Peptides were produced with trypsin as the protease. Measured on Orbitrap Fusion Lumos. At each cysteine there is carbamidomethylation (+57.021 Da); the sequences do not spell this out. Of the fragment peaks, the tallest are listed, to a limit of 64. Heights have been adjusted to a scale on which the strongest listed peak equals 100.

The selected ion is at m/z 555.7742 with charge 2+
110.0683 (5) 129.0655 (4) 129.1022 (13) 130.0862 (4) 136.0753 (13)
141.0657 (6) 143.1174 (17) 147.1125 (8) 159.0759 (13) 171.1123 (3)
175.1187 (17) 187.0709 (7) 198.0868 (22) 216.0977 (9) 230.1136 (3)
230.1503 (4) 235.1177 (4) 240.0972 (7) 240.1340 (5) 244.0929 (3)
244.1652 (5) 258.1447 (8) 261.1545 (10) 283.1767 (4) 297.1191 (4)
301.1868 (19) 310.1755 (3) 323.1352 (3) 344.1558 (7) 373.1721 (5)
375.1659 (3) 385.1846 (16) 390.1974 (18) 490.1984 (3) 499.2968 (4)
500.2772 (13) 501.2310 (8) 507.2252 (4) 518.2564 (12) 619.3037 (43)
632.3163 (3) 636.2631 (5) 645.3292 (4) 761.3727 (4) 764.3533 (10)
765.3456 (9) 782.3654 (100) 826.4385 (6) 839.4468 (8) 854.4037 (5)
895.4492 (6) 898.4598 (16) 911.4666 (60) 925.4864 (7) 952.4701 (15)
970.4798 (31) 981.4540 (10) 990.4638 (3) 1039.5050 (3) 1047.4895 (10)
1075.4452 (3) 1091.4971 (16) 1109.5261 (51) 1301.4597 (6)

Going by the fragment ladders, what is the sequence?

The precursor appears at m/z 555.7742 with charge 2+; its neutral mass is 1109.534 Da.

y ladder as read from the C-terminus, with water plus a proton (19.018) as the base:
y1 147.1125: +128.0947 = K
y3 390.1974: +243.0849 = a gap that fits D + Q, or E + N, or G + W (order open)
y4 518.2564: +128.0590 = Q
y5 619.3037: +101.0473 = T
y6 782.3654: +163.0617 = Y
y7 895.4492: +113.0838 = L/I
y8 952.4701: +57.0209 = G
y9 1039.5050: +87.0349 = S
How far from the last y ion to MH+? 71.04 = A

Series: b; read from: N-terminus; start: a proton (1.007):
b2 159.0759: +158.0686 = a gap that fits A + S, or G + T (order open)
b3 216.0977: +57.0218 = G

Reading, N- to C-terminus: ASGLYTQ{243.0849}K (unresolved stretches are given as masses). Any L could be I.

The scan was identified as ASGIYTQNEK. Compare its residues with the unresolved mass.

243.0849 Da is NE, whose residues add up to 243.086.
The peptide's calculated mass is 1109.535 Da.

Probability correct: 99%
Fragment matches: 129.1022 is y1-18, 130.0862 is y1-17, 136.0753 is Imm-Y, 141.0657 is b2-18, 143.1174 is GI-28 internal, 147.1125 is y1, 159.0759 is b2, 171.1123 is GI internal, 198.0868 is b3-18, 216.0977 is b3, 230.1136 is TQ internal, 244.0929 is NE internal, 258.1447 is y2-18, 344.1558 is TQN internal, 373.1721 is y3-17, 390.1974 is y3, 501.2310 is y4-17, 518.2564 is y4, 619.3037 is y5, 764.3533 is y6-18, 765.3456 is y6-17, 782.3654 is y6, 895.4492 is y7, 952.4701 is y8, 1039.5050 is y9